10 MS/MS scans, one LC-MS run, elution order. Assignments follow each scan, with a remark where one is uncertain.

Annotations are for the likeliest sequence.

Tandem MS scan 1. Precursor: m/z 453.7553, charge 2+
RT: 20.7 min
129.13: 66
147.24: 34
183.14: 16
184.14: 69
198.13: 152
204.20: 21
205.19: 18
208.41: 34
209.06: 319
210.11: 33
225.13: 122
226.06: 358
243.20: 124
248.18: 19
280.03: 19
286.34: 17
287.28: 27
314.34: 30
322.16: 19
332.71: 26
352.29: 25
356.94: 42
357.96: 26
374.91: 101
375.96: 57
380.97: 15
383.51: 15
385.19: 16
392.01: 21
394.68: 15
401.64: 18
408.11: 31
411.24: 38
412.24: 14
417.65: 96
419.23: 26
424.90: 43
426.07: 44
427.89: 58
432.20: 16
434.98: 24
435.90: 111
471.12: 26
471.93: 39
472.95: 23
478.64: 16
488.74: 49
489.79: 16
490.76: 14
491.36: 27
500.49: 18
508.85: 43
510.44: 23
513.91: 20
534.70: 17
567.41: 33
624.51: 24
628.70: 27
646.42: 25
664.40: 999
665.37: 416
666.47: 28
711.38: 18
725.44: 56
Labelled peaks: {"147.24": "y1", "411.24": "y3", "567.41": "y5", "664.40": "y6", "332.71": "y6^2+", "243.20": "b2", "129.13": "y1-H2O", "646.42": "y6-H2O", "225.13": "b2-H2O", "226.06": "b2-NH3", "412.24": "y3 isotope", "665.37": "y6 isotope"}
Proposed peptide: NKPGVYTK, 0.90
PTMs: none | Mass error: -1.1 ppm | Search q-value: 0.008

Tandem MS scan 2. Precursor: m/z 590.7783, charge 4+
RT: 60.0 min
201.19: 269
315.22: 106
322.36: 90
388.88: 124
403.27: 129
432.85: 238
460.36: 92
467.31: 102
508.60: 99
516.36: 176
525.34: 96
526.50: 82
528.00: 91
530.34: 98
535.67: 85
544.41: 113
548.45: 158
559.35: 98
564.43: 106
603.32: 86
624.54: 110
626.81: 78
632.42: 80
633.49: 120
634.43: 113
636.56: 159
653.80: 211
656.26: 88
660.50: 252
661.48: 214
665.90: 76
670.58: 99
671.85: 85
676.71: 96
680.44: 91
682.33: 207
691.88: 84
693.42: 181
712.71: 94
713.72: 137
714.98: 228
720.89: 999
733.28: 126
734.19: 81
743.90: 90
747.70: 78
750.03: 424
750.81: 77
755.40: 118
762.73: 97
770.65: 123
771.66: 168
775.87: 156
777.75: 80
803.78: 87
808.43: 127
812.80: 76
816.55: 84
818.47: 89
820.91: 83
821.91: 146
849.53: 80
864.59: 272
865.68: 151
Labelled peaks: {"322.36": "y2", "516.36": "y4", "660.50": "y6", "864.59": "y8", "633.49": "y11^2+", "720.89": "y19^3+", "750.03": "y20^3+", "201.19": "b2", "403.27": "b4", "460.36": "b5", "548.45": "b10^2+", "603.32": "y5 or b11-H2O^2+", "865.68": "y8 isotope"}
Proposed peptide: LSDSGFKLSC[Carbamidomethyl]QC[Carbamidomethyl]LGFGSGHFR, 0.95
PTMs: carbamidomethylation on C10 and carbamidomethylation on C12 | Mass error: +0.1 ppm | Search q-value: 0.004

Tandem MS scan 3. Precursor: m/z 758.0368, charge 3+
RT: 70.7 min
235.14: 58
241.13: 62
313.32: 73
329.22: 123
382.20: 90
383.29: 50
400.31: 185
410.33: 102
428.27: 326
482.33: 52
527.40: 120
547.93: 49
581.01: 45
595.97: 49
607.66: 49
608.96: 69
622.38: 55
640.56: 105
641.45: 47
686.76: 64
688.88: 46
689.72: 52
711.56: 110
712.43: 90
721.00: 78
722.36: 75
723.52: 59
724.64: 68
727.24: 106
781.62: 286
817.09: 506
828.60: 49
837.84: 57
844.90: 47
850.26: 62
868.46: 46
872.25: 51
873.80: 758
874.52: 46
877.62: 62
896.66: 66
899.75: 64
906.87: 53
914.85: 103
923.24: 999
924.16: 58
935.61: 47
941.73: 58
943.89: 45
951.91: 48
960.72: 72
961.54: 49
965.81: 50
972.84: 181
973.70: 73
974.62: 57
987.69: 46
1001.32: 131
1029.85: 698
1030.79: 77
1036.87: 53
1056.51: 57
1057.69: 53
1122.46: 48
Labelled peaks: {"608.96": "y10^2+", "688.88": "y11^2+", "724.64": "y12^2+", "781.62": "y13^2+", "817.09": "y14^2+", "873.80": "y15^2+", "923.24": "y16^2+", "972.84": "y17^2+", "1001.32": "y18^2+", "1029.85": "y19^2+", "329.22": "b4", "428.27": "b5", "527.40": "b6", "640.56": "b7", "711.56": "b8", "896.66": "b10", "410.33": "b5-H2O", "400.31": "y3-H2O or a5", "641.45": "b7 isotope"}
Proposed peptide: DVGGVVLANAC[Carbamidomethyl]GPC[Carbamidomethyl]IGQWDRK, 0.99
PTMs: carbamidomethylation on C11 and carbamidomethylation on C14 | Mass error: -0.1 ppm | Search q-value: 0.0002

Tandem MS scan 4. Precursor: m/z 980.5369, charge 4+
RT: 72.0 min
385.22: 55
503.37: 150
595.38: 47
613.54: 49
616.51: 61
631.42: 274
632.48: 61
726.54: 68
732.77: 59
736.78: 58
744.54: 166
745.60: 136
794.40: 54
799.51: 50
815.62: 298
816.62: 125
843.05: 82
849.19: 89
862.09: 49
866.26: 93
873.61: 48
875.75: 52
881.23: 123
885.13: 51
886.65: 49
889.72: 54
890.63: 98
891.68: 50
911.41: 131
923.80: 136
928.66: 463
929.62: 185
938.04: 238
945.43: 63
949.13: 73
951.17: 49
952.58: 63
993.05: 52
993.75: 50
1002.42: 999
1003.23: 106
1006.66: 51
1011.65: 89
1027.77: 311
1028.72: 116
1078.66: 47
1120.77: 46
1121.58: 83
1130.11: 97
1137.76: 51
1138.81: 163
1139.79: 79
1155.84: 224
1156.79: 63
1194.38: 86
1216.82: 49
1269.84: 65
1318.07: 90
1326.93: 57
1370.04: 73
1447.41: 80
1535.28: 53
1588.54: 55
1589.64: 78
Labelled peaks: {"503.37": "y4", "631.42": "y5", "744.54": "y6", "815.62": "y7", "928.66": "y8", "1027.77": "y9", "1155.84": "y10", "1370.04": "y12", "911.41": "y25^3+", "881.23": "b17^2+", "1002.42": "b19^2+", "1130.11": "b22^2+", "1194.38": "b23^2+", "1588.54": "b30^2+", "613.54": "y5-H2O", "726.54": "y6-H2O", "1137.76": "y10-H2O", "1138.81": "y10-NH3", "1120.77": "b22-H2O^2+", "632.48": "y5 isotope", "929.62": "y8 isotope", "1028.72": "y9 isotope", "1139.79": "y10-NH3 isotope", "1156.79": "y10 isotope"}
Proposed peptide: EVVPRPRPGVTEATITGLEPGTEYTIQVIALKNNQK, 0.90
PTMs: none | Mass error: -0.8 ppm | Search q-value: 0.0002

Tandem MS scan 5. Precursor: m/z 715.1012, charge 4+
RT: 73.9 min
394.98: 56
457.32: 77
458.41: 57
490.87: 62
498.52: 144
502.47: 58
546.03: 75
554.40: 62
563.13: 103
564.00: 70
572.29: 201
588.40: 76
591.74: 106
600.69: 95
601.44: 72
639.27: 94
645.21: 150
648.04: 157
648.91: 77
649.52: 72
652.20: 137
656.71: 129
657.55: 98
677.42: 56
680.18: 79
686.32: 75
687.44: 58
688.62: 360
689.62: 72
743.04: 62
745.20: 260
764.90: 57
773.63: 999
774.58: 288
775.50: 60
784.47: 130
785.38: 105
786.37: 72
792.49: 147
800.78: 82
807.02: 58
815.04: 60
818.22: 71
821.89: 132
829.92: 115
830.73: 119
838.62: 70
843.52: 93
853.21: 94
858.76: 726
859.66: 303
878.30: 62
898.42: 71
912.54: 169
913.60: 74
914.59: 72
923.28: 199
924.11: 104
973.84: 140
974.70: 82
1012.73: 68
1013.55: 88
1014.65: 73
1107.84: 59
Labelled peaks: {"588.40": "y5", "838.62": "y7", "1012.73": "y9", "645.21": "y11^2+", "688.62": "y12^2+", "745.20": "y13^2+", "773.63": "y14^2+", "829.92": "y15^2+", "858.76": "y16^2+", "923.28": "y17^2+", "973.84": "y18^2+", "457.32": "b3", "572.29": "b4", "784.47": "b6", "912.54": "b7", "1013.55": "b8", "600.69": "b10^2+", "913.60": "b7 isotope"}
Proposed peptide: NWRDPDQTEGLGLSYLSSHIANVER, 0.99
PTMs: none | Mass error: -1.2 ppm | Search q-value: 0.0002

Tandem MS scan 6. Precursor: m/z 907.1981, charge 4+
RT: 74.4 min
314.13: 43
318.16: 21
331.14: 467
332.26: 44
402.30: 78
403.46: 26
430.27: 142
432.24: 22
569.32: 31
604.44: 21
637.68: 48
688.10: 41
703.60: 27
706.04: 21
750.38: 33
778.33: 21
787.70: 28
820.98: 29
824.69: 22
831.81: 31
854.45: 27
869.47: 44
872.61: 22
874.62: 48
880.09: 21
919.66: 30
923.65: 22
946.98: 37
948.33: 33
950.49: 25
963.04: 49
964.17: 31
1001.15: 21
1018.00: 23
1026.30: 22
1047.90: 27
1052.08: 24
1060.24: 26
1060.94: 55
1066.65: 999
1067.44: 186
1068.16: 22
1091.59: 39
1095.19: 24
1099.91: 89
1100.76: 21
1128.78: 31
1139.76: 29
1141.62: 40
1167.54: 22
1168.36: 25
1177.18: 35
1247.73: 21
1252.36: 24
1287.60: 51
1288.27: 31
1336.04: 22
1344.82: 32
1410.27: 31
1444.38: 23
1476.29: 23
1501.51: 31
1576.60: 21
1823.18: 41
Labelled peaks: {"919.66": "y9", "1047.90": "y10", "688.10": "y13^2+", "946.98": "y17^2+", "1026.30": "y19^2+", "1444.38": "y26^2+", "1066.65": "y29^3+", "331.14": "b3", "430.27": "b4", "1177.18": "b21^2+"}
Proposed peptide: C[Carbamidomethyl]GLVPVLAENYETEGTDC[Carbamidomethyl]KDTPEKGYLAVAVVK, 0.90
PTMs: carbamidomethylation on C1 and carbamidomethylation on C18 | Mass error: -1.6 ppm | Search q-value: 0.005

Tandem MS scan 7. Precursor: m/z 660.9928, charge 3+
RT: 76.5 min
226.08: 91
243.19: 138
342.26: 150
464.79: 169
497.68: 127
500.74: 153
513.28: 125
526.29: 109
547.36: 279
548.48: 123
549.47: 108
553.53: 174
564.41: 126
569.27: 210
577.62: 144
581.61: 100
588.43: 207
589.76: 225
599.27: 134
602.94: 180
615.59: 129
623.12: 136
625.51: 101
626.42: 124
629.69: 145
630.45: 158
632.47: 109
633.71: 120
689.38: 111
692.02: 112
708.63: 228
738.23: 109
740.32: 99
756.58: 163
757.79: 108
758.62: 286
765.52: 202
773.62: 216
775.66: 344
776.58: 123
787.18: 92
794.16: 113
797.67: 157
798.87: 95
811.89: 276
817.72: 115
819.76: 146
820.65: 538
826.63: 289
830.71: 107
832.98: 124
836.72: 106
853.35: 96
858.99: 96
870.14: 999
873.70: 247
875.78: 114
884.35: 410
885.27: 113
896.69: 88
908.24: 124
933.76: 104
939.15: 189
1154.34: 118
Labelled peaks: {"588.43": "y5", "758.62": "y7", "873.70": "y8", "692.02": "y12^2+", "756.58": "y13^2+", "820.65": "y14^2+", "870.14": "y15^2+", "243.19": "b2", "342.26": "b3", "875.78": "b15^2+", "599.27": "b5 or y10^2+"}
Proposed peptide: NQVQEVSWHDVAGWLGR, 0.95
PTMs: none | Mass error: -1.8 ppm | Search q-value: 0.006

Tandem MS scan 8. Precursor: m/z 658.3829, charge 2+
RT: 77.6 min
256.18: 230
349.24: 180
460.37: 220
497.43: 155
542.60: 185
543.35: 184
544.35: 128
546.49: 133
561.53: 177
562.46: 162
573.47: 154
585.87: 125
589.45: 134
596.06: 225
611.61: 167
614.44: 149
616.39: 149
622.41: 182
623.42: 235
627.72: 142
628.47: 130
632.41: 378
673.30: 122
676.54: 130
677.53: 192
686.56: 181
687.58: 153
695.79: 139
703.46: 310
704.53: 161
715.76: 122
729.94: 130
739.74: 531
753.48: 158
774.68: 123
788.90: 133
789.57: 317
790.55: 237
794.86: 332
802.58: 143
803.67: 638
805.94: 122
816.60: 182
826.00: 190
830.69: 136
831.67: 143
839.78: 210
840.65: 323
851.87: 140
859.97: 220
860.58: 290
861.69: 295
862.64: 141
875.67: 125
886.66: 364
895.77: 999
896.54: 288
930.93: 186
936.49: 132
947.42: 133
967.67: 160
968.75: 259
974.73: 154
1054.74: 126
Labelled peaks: {"349.24": "y3", "561.53": "y5", "676.54": "y6", "789.57": "y7", "860.58": "y8", "967.67": "b9", "1054.74": "b10", "622.41": "b6-H2O", "623.42": "b6-NH3"}
Proposed peptide: TLQLALDLVSSR, 0.60; or none of these, 0.40

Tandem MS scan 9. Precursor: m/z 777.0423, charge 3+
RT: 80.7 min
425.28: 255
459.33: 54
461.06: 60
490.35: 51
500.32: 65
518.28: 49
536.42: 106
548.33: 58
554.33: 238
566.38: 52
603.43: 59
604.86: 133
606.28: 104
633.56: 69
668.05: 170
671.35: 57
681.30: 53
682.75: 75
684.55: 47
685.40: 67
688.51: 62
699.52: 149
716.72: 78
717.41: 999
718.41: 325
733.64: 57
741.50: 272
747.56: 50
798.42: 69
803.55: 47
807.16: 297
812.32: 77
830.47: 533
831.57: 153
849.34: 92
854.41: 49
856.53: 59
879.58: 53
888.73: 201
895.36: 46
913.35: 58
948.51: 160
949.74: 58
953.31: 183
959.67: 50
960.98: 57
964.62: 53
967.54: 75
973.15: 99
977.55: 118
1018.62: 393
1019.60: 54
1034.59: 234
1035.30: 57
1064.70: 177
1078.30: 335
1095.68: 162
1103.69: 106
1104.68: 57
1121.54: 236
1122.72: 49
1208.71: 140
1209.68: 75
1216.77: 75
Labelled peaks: {"425.28": "y3", "554.33": "y4", "717.41": "y5", "830.47": "y6", "977.55": "y7", "1064.70": "y8", "1121.54": "y9", "606.28": "b5", "849.34": "b7", "948.51": "b8", "1095.68": "b9", "548.33": "b9^2+", "1208.71": "b10", "604.86": "b10^2+", "633.56": "b11^2+", "807.16": "b14^2+", "888.73": "b15^2+", "953.31": "b16^2+", "1034.59": "b17^2+", "1078.30": "b18^2+", "518.28": "b4-NH3", "668.05": "b12-H2O^2+", "718.41": "y5 isotope", "831.57": "y6 isotope", "1122.72": "y9 isotope", "1209.68": "b10 isotope"}
Proposed peptide: NYQEAKDVFLGSFLYEYSR, 0.99
PTMs: none | Mass error: -0.5 ppm | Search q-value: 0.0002

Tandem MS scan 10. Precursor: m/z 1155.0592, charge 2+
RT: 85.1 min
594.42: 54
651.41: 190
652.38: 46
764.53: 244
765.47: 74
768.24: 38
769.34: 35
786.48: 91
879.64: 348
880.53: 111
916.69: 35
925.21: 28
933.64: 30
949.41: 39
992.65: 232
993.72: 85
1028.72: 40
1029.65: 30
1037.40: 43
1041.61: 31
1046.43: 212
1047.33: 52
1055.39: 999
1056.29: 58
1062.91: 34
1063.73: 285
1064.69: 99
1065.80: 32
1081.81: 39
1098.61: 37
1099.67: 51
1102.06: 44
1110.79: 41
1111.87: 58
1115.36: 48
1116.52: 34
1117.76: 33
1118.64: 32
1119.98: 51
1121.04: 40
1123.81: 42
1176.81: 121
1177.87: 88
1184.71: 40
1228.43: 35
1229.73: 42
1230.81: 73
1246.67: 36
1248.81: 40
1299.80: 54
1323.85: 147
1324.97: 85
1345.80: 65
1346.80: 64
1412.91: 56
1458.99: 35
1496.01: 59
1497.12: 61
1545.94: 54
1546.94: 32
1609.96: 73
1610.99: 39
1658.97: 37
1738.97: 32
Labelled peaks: {"594.42": "y5", "651.41": "y6", "764.53": "y7", "879.64": "y8", "992.65": "y9", "1063.73": "y10", "1176.81": "y11", "1323.85": "y12", "1496.01": "y14", "1609.96": "y15", "1738.97": "y16", "1055.39": "y20^2+", "1111.87": "y21^2+", "1246.67": "b12", "1545.94": "b15", "1658.97": "b16", "1046.43": "y20-H2O^2+", "1229.73": "b12-NH3", "1299.80": "b13-H2O", "1412.91": "b14-H2O", "786.48": "a8", "652.38": "y6 isotope", "765.47": "y7 isotope", "880.53": "y8 isotope", "993.72": "y9 isotope", "1064.69": "y10 isotope", "1177.87": "y11 isotope", "1324.97": "y12 isotope", "1497.12": "y14 isotope", "1546.94": "b15 isotope", "1610.99": "y15 isotope"}
Proposed peptide: SIPDGTENGDFLALDLGGTNFR, 0.99
PTMs: none | Mass error: +2.9 ppm | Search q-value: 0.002

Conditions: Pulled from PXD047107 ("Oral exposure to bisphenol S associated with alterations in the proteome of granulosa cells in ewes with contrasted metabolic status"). Derived from Ovis aries. Sample details: strain: Ile-de-France; material: granulosa cells from preovulatory follicles; fraction: gel band 1. Digestion: trypsin. Tandem mass spectra were obtained on LTQ Orbitrap Velos. Fragments were measured at unit resolution, so match them within 0.5 m/z.